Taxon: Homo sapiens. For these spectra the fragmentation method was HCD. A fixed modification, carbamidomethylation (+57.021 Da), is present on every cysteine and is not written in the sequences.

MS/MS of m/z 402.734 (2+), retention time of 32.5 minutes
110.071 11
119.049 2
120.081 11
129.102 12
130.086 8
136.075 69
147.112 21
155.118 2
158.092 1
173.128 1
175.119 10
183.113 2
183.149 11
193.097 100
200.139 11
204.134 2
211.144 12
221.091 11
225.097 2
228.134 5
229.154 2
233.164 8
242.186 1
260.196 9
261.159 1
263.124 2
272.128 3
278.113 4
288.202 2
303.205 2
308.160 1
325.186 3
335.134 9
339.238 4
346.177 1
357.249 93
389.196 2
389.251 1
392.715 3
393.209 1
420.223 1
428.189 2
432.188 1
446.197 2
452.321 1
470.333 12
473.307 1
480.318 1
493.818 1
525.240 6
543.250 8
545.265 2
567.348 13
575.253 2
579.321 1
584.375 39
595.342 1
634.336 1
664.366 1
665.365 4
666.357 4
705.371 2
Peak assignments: [(147.112, "y1"), (260.196, "y2"), (357.249, "y3"), (470.333, "y4"), (584.375, "y5"), (221.091, "b2"), (335.134, "b3"), (545.265, "b5"), (129.102, "y1-H2O"), (130.086, "y1-NH3"), (242.186, "y2-H2O"), (339.238, "y3-H2O"), (452.321, "y4-H2O"), (567.348, "y5-NH3"), (193.097, "a2"), (183.149, "internal IP-CO"), (200.139, "internal NI-CO"), (211.144, "internal IP"), (228.134, "internal NI"), (278.113, "internal YN"), (325.186, "internal NIP"), (136.075, "Imm-Y")]
Proposed peptide: GYNIPLK (high)
Modifications: none | Formula: C38H61N9O10 | Explained intensity: 79% | Bond coverage: 5 of 6 | Source protein: Proteasome subunit alpha type-3 (PSMA3, P25788) | Protein positions: 104-110 | Protein's organism: Homo sapiens | Order taken from the database: G1-Y2